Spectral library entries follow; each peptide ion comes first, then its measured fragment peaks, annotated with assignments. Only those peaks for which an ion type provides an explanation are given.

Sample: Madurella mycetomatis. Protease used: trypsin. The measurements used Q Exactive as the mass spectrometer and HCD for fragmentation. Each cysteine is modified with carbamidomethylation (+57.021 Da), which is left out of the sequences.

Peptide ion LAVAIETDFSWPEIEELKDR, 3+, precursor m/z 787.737
143.118 / 90 = int(AV-28)
157.134 / 223 = a2
159.091 / 193 = Imm-W
171.112 / 122 = int(AV)
175.119 / 201 = y1
185.128 / 381 = b2
199.108 / 42 = int(PE-28)
215.139 / 85 = int(IE-28)
217.082 / 75 = int(TD)
227.103 / 77 = int(PE)
242.150 / 43 = int(AVA)
243.133 / 109 = int(IE)
284.197 / 210 = b3
327.238 / 67 = a4
328.113 / 108 = int(ETD-18)
346.125 / 63 = int(ETD)
355.233 / 100 = b4
531.324 / 81 = y4
564.800 / 98 = y9^2
598.272 / 67 = int(PEIEE)
660.365 / 114 = y5
789.406 / 132 = y6
902.487 / 91 = y7
1031.543 / 87 = y8
1032.540 / 93 = y8 isotope
1128.591 / 1000 = y9
1314.675 / 135 = y10
1401.694 / 164 = y11
Confidence in the match: 0.99

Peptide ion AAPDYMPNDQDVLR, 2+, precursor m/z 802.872
175.119 / 115 = y1
185.092 / 88 = int(PD-28)
212.103 / 35 = int(PN)
213.087 / 522 = int(PD)
240.133 / 52 = b3
244.092 / 27 = int(DQ)
279.096 / 23 = int(DY)
284.124 / 19 = int(APD)
288.203 / 36 = y2
376.151 / 382 = int(PDY)
387.271 / 128 = y3
478.745 / 32 = y8^2
507.190 / 46 = int(PDYM)
570.214 / 43 = int(PNDQD)
630.355 / 192 = y5
745.385 / 56 = y6
842.388 / 35 = y7-17
859.431 / 49 = y7
939.453 / 70 = y8-17
956.479 / 1000 = y8
1087.512 / 152 = y9
1250.576 / 85 = y10
1365.603 / 101 = y11
Confidence in the match: 0.99

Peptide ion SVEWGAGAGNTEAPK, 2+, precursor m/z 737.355
147.113 / 136 = y1
159.092 / 592 = Imm-W
159.113 / 1000 = a2
169.097 / 91 = b2-18
187.108 / 665 = b2
198.088 / 75 = int(NT-18)
200.103 / 216 = int(AGA)
216.099 / 88 = int(NT)
244.165 / 554 = y2
315.204 / 170 = y3
316.150 / 195 = b3
444.248 / 116 = y4
545.293 / 100 = y5
716.358 / 202 = y7
844.418 / 376 = y9
972.473 / 441 = y11
Confidence in the match: 0.99

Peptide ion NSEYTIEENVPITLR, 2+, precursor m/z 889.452
175.118 / 476 = y1
202.082 / 556 = b2
265.118 / 184 = int(YT)
288.203 / 312 = y2
312.192 / 202 = int(PIT)
314.099 / 303 = b3-17
331.126 / 475 = b3
389.248 / 198 = y3
577.221 / 194 = b5-18
599.387 / 1000 = y5
812.498 / 331 = y7
1070.584 / 966 = y9
1183.666 / 462 = y10
1284.716 / 512 = y11
1447.786 / 237 = y12
Confidence in the match: 0.99